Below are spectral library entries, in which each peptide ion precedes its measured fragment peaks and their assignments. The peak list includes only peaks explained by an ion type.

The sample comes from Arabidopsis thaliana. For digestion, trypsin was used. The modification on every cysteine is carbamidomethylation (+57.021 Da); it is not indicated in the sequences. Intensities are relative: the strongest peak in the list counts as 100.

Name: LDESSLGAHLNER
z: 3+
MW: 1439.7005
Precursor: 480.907
mz        I(rel)    Ion
175.118   100       y1
201.123   37        a2
229.118   28        b2
242.149   17        internal LGA
266.151   21        y4²⁺
398.706   23        y7²⁺
418.208   22        y3
498.764   23        y9²⁺
531.287   28        y4
606.802   28        y11²⁺
664.314   55        y12²⁺
668.347   32        y5
796.405   63        y7
ID confidence: 0.99

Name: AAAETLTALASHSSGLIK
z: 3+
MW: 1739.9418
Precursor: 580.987
mz        I(rel)    Ion
147.113   23        y1
214.120   27        b3
286.176   19        internal LTA
569.292   27        b12²⁺
592.835   48        y12²⁺
699.897   76        y14²⁺
700.397   80        y14²⁺ M+1
741.432   24        y7
764.424   33        y15²⁺
764.924   35        y15²⁺ M+1
790.939   26        y16-H2O²⁺
799.939   100       y16²⁺
828.459   36        y8
899.490   52        y9
1012.579  37        y10
1083.600  25        y11
1184.652  46        y12
ID confidence: 0.99

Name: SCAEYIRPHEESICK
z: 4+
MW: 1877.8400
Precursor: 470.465
mz        I(rel)    Ion
147.113   32        y1
220.076   11        a2
248.070   21        b2
307.145   48        y2
361.118   12        internal CAE
507.261   25        y4
520.922   11        y12³⁺
521.261   13        y12³⁺ M+1
544.603   46        y13³⁺
544.937   65        y13³⁺ M+1
578.285   14        y9²⁺
578.784   17        y9²⁺ M+1
597.945   12        y14³⁺
634.825   29        y10²⁺
635.328   30        y10²⁺ M+1
636.309   21        y5
716.360   100       y11²⁺
780.880   55        y12²⁺
ID confidence: 0.99